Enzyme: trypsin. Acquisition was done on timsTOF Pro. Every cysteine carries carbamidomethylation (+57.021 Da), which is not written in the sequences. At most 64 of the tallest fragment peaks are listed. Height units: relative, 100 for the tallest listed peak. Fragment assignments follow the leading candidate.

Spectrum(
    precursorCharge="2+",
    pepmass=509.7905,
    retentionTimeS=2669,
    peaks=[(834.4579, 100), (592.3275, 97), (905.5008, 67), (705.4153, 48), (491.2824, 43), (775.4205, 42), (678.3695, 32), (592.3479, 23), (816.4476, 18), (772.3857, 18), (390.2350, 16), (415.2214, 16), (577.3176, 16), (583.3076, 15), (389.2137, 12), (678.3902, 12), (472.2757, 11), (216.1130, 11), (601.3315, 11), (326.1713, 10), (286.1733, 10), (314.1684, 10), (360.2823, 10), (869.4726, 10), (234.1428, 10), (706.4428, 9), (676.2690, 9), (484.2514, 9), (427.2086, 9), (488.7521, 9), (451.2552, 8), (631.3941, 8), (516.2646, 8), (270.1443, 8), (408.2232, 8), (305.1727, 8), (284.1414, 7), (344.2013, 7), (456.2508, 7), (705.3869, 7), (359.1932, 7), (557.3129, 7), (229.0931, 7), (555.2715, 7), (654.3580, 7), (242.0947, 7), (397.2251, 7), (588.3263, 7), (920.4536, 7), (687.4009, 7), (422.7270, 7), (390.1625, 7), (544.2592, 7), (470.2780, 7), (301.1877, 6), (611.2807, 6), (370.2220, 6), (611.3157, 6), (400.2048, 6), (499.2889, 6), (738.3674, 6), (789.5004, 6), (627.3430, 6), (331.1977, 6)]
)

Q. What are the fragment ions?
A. 234.1428 is y_2; 390.2350 is y_4; 491.2824 is y_5; 592.3275 is y_6; 705.4153 is y_7; 834.4579 is y_8; 905.5008 is y_9; 314.1684 is b_3; 687.4009 is y_7-H2O; 344.2013 is y_7-H2O 2+; 816.4476 is y_8-H2O; 286.1733 is a_3; 359.1932 is internal TTGV; 415.2214 is internal AEIT

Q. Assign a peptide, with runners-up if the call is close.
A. LAEITTGVSK
Match probability: 99%

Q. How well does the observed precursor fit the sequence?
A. m/z calculated: 509.7926. Resulting error: -4.1 ppm.